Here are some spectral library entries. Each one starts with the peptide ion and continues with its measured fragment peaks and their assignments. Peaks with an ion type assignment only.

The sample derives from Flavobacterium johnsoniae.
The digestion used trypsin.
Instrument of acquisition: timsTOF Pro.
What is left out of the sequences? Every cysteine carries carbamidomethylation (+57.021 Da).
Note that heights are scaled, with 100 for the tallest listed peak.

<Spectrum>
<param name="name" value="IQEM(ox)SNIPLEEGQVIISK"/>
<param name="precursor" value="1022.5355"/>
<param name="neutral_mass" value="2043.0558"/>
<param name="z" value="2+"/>
<mz>347.227 371.188 460.312 518.226 587.241 687.436 701.293 702.266 719.293 744.467 804.385 815.361 832.386 855.485 873.503 1042.510 1212.667</mz>
<intensity>28 10 36 9 10 9 12 16 45 9 10 29 100 28 23 14 80</intensity>
<assignment>"y3" "b3" "y4" "b4" "b5-H2O" "y6" "b6-H2O" "b6-NH3" "b6" "y7" "a7" "b7-NH3" "b7" "y8-H2O" "y8" "b9" "y11"</assignment>
</Spectrum>
Estimated confidence: near certain, 99%

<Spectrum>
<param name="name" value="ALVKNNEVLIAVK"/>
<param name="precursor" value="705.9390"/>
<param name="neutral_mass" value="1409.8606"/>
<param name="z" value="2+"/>
<mz>228.169 246.178 317.216 412.287 457.205 482.778 526.329 547.836 564.337 613.882 614.383 640.371 642.452 697.426 769.425 771.496 851.453 868.497 964.542 999.583 1127.673 1148.664 1410.871</mz>
<intensity>5 12 6 3 3 5 4 4 6 9 12 2 2 3 8 3 4 6 2 5 30 2 100</intensity>
<assignment>"y2-H2O" "y2" "y3" "b4" "internal-NNEV" "b9-NH3++" "b5" "b10++" "y10++" "y11++" "y11++ isotope" "b6" "y6" "precursor-NH3++" "b7" "y7" "b8-NH3" "b8" "b9-NH3" "y9" "y10" "b11-NH3" "precursor"</assignment>
</Spectrum>
Estimated confidence: near certain, 99%